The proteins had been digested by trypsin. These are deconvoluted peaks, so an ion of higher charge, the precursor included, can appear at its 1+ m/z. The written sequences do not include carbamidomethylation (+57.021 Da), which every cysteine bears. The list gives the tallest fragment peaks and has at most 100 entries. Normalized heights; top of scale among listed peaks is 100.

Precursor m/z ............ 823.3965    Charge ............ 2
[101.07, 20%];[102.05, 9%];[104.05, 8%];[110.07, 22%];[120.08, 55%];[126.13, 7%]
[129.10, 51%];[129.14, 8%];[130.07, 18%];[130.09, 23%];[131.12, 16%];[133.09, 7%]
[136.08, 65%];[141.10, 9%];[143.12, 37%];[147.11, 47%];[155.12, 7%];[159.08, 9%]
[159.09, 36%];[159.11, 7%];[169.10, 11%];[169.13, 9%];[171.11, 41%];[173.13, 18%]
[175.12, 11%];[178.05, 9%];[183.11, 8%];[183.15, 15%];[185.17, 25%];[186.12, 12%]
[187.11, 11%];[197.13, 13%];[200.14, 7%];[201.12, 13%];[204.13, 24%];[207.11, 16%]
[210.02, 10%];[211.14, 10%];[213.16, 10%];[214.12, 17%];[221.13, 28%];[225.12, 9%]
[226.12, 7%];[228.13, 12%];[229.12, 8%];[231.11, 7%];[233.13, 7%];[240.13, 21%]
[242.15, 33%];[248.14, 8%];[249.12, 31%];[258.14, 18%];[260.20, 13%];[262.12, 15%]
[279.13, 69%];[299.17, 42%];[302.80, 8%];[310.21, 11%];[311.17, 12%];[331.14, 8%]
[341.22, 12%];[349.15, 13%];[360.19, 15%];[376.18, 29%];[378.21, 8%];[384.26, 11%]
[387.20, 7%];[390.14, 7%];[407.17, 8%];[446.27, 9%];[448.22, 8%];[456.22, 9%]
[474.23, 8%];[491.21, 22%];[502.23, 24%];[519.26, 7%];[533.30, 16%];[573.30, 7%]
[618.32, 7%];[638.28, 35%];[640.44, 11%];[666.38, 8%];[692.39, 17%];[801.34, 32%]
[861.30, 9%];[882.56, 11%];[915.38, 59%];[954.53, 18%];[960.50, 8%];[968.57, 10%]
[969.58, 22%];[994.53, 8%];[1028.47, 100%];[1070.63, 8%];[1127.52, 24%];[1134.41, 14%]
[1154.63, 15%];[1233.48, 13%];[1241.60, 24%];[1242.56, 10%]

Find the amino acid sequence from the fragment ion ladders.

The precursor has m/z 823.3965 and charge 2+, which gives a neutral mass of 1644.778 Da.

The y-ion series, read from the C-terminus, with a start of 19.018 (water plus a proton):
y1 147.11: +128.09 = K
y2 204.13: +57.02 = G
y4 376.18: +172.05 = a mass that would fit D + G
y5 491.21: +115.03 = a mass that would fit D
y6 638.28: +147.07 = F
y7 801.34: +163.06 = Y
y8 915.38: +114.04 = N
y9 1028.47: +113.09 = L/I
y10 1127.52: +99.05 = V
The last y ion falls 518.27 short of MH+, which corresponds to a gap that this step does not resolve

The b ions, taken from the N-terminus, build up from a proton (1.007):
b2 171.11: +170.10 = a mass that would fit A + V, or G + L/I
b3 258.14: +87.03 = S
b5 519.26: +261.12 = a mass that would fit F + N
b6 618.32: +99.06 = V

Result: [170.10]S[261.12]VLNYF[115.03][172.05]GK, incomplete where a mass is shown. L = Leu or Ile.

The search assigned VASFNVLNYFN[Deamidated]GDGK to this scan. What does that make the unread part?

The gap of 170.10 is VA, calculated 170.106.
The gap of 261.12 is FN, calculated 261.111.
The gap of 115.03 is N[Deamidated], calculated 115.027.
The gap of 172.05 is GD, calculated 172.048.
Calculated mass 1644.778 Da; observed 1644.778 Da.

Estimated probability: 99%
Annotation:
  147.11 y1 +K
  204.13 y2 +G
  376.18 y4 +GD
  491.21 y5 +N[Deamidated]
  638.28 y6 +F
  801.34 y7 +Y
  915.38 y8 +N
  1028.47 y9 +L
  1127.52 y10 +V
  1241.60 y11 +N
  171.11 b2 +VA
  258.14 b3 +S
  519.26 b5 +FN
  618.32 b6 +V
  129.10 y1-H2O
  130.09 y1-NH3
  186.12 y2-H2O
  187.11 y2-NH3
  240.13 b3-H2O
  387.20 b4-H2O
  502.23 b5-NH3
  143.12 a2
  331.14 SFN-H2O internal
  349.15 SFN internal
  448.22 SFNV internal
  120.08 Imm-F
  136.08 Imm-Y